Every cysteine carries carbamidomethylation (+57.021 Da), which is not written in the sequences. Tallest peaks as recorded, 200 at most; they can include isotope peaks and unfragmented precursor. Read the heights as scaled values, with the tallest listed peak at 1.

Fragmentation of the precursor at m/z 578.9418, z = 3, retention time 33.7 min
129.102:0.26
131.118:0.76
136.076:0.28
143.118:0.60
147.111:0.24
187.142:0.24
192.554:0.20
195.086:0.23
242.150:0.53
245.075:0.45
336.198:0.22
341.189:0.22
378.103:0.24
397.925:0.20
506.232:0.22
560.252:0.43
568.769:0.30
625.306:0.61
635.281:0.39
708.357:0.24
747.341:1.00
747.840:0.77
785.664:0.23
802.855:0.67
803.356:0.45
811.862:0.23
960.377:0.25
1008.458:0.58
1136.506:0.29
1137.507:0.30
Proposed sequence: LQDEIQNMKEEMAR
Confidence: 0.90
Mods: none
Chemical formula: C70H119N21O26S2
Calculated mass: 1733.8077 Da
Precursor error: -2.4 ppm
From protein: Vimentin (VIM, P08670)
Organism: Homo sapiens
Annotated peaks:
ion	m/z
b(2)	242.150
int(DE)	245.075
y(4)	506.232
y(9)-NH3²⁺	560.252
y(9)²⁺	568.769
y(10)²⁺	625.306
y(5)	635.281
y(12)²⁺	747.341
y(12)²⁺ M+1	747.840
y(13)-NH3²⁺	802.855
y(13)-NH3²⁺ M+1	803.356
y(8)	1008.458
y(9)	1136.506
y(9) M+1	1137.507

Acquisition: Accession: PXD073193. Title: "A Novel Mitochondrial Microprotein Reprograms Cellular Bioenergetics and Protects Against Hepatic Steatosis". The sample was obtained from Homo sapiens. Proteins were digested with trypsin. Acquisition: HCD on Orbitrap Exploris 480.